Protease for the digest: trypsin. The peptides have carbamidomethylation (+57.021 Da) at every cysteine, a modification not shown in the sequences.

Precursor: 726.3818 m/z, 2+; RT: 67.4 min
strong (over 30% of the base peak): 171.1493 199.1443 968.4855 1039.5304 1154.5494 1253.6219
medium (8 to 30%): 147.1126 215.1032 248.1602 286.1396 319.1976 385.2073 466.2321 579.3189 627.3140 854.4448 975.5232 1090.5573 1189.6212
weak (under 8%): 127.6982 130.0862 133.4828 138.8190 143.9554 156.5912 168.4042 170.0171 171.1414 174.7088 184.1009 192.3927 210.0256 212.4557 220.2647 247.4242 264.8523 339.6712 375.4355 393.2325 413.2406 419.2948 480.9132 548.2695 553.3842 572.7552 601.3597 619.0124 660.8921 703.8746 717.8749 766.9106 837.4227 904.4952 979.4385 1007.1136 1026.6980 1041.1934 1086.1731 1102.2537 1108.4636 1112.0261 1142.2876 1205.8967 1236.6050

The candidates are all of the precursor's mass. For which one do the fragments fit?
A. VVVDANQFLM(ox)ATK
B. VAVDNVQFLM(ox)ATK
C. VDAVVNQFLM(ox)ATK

A.

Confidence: almost certain, 99%
Peak identities:
| m/z | ion |
|---|---|
| 130.0862 | y1-NH3 |
| 147.1126 | y1 |
| 171.1493 | a2 |
| 199.1443 | b2 |
| 215.1032 | internal-VD |
| 248.1602 | y2 |
| 286.1396 | internal-VDA |
| 319.1976 | y3 |
| 385.2073 | internal-VVDA |
| 413.2406 | b4 |
| 466.2321 | y4 |
| 579.3189 | y5 |
| 627.3140 | y11++ |
| 717.8749 | precursor-NH3++ |
| 837.4227 | y7-NH3 |
| 854.4448 | y7 |
| 904.4952 | y8-CH4SO |
| 968.4855 | y8 |
| 975.5232 | y9-CH4SO |
| 1039.5304 | y9 |
| 1090.5573 | y10-CH4SO |
| 1154.5494 | y10 |
| 1189.6212 | y11-CH4SO |
| 1236.6050 | y11-NH3 |
| 1253.6219 | y11 |